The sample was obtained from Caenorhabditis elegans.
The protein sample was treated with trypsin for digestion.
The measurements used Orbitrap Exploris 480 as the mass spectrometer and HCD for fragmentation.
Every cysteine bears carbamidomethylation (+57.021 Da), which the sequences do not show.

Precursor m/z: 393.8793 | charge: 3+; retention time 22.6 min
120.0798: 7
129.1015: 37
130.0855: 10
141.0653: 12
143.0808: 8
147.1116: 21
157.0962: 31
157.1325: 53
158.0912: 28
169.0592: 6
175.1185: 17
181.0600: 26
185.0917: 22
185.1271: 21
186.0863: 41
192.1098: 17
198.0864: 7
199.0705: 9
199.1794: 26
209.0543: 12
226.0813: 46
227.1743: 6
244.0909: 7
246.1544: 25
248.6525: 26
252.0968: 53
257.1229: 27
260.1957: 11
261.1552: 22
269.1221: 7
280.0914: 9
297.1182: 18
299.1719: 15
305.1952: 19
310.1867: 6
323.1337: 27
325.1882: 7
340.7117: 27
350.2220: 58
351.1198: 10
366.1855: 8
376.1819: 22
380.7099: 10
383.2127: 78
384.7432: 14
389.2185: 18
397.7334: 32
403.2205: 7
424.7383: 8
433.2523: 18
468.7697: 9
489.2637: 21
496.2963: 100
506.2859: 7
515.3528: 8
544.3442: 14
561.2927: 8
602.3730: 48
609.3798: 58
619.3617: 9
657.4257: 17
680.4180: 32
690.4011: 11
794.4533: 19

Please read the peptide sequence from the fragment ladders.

The 3+ precursor ion, m/z 393.8793, has neutral mass 1178.616 Da.

y ions, from the C-terminus, starting at water plus a proton (19.018):
y1 175.1185: +156.1007 = R
y2 246.1544: +71.0359 = A
y3 383.2127: +137.0583 = H
y4 496.2963: +113.0836 = L/I
y5 609.3798: +113.0835 = L/I
y6 680.4180: +71.0382 = A
y7 794.4533: +114.0353 = N
From the last y ion to the intact peptide (MH+): 385.17 = unidentified residues

The steps fix {385.17}NALLHAR, where a mass stands for residues that they leave open. L stands for leucine or isoleucine, which have the same mass.

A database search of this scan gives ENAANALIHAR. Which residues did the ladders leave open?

The gap of 385.17 is ENAA, calculated 385.160.
Peptide mass: 1178.616 Da (calculated).

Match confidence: 0.99
Fragment assignments: int AA at 143.0808 | int AL-CO at 157.1325 | y1-NH3 at 158.0912 | y1 at 175.1185 | int AL at 185.1271 | int NA at 186.0863 | y3^2 at 192.1098 | int LI-CO at 199.1794 | b2-H2O at 226.0813 | int LI at 227.1743 | b2 at 244.0909 | y2 at 246.1544 | y4^2 at 248.6525 | int NAA at 257.1229 | b3-H2O at 297.1182 | int NAL at 299.1719 | y5^2 at 305.1952 | y6^2 at 340.7117 | y3-NH3 at 366.1855 | y3 at 383.2127 | y7-NH3^2 at 389.2185 | y7^2 at 397.7334 | y8-NH3^2 at 424.7383 | y8^2 at 433.2523 | y9^2 at 468.7697 | y4 at 496.2963 | y5 at 609.3798 | y6 at 680.4180 | y7 at 794.4533